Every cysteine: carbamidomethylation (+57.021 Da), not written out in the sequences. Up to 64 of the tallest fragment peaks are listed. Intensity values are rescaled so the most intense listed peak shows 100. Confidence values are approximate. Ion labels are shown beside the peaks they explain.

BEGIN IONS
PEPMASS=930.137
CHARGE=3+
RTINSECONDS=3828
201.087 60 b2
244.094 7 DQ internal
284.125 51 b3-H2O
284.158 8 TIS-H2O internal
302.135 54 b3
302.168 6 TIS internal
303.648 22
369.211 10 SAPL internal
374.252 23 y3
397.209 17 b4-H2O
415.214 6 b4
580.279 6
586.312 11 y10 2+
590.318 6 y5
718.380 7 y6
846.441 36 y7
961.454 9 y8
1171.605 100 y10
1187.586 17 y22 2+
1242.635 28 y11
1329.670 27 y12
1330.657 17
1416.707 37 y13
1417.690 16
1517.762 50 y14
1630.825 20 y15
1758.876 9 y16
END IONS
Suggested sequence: AETISTADQLQLTSSAPLDQQTDAKR (confidence 99%)
Modified residues: none; Molecular formula: C115H194N34O46; Theoretical neutral mass: 2787.3886 Da; Bonds covered: 15 of 25; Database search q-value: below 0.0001; Source protein: Lysozyme (atlA, B0I2Y7); Protein's organism: Streptococcus mutans; Measured neutral mass: 2787.389 Da

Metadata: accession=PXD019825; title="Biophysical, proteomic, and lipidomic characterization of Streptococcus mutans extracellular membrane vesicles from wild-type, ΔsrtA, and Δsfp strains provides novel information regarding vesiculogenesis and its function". The material is from Streptococcus mutans serotype C. The sample: material: cytoplasmic membrane; medium: Terleckyj defined medium; genotype: sfp deletion. Proteolysis was carried out with trypsin. These spectra were measured on Q Exactive HF.